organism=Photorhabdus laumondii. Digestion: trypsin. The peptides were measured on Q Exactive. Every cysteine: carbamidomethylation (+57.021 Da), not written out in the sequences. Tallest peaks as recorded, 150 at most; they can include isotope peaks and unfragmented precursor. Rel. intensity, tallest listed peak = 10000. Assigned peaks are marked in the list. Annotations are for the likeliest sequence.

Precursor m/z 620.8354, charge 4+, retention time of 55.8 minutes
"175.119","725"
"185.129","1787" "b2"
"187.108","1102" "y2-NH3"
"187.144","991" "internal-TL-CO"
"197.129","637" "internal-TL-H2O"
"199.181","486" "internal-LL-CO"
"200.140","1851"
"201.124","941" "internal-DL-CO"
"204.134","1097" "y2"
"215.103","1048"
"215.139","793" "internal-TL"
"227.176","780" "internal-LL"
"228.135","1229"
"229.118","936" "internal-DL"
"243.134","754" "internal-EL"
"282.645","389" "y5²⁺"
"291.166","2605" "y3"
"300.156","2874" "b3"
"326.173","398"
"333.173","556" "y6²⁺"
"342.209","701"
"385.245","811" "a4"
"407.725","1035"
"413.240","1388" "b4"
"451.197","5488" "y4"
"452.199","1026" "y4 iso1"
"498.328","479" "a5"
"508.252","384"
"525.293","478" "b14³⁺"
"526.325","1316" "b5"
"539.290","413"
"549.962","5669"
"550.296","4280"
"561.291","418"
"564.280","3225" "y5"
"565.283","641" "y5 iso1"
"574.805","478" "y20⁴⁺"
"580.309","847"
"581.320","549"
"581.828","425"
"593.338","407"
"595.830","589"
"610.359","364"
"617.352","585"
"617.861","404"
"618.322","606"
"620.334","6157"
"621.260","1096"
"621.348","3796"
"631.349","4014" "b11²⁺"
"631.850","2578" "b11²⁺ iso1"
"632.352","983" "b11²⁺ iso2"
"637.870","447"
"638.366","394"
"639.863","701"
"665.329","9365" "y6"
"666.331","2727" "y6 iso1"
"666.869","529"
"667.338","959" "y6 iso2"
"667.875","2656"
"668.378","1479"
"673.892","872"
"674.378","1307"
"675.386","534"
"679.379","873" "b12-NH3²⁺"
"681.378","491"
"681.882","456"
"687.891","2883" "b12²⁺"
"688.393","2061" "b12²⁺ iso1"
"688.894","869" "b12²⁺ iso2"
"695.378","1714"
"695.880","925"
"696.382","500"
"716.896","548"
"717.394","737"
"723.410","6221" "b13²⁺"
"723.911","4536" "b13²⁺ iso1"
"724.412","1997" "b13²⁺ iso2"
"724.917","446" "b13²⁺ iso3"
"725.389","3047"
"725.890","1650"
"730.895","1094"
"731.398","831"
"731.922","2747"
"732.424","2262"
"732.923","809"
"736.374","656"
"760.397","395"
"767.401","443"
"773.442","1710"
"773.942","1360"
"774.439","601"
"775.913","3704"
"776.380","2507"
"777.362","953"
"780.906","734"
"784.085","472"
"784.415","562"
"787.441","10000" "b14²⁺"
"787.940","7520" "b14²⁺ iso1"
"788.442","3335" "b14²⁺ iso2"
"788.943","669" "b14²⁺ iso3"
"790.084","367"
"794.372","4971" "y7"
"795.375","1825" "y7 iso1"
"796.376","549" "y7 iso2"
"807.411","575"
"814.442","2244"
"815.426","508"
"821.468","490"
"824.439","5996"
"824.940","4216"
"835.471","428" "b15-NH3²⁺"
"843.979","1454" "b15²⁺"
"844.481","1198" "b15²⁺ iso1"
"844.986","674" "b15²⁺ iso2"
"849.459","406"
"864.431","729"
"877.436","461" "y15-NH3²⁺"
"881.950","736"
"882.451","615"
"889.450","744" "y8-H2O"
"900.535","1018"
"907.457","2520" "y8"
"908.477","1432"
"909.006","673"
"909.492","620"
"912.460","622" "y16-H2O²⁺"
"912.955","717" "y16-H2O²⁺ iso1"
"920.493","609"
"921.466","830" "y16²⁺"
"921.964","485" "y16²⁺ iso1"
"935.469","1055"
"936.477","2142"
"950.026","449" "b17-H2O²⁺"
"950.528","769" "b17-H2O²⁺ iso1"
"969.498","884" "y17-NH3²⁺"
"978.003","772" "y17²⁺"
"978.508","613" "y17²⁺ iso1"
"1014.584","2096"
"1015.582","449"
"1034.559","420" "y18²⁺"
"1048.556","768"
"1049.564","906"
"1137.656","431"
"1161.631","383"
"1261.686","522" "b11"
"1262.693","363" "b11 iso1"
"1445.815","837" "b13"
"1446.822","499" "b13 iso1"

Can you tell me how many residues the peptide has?
It has 22 residues.

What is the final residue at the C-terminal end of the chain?
It is lysine (K).

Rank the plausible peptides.
LADLLLAHREELAQLETLCSGK (confidence 99%)
Probably co-isolated: NLNLLLEVGEK (2+), giving b2 228.14, y5 561.29, y6 674.38, y8 900.54, y9 1014.58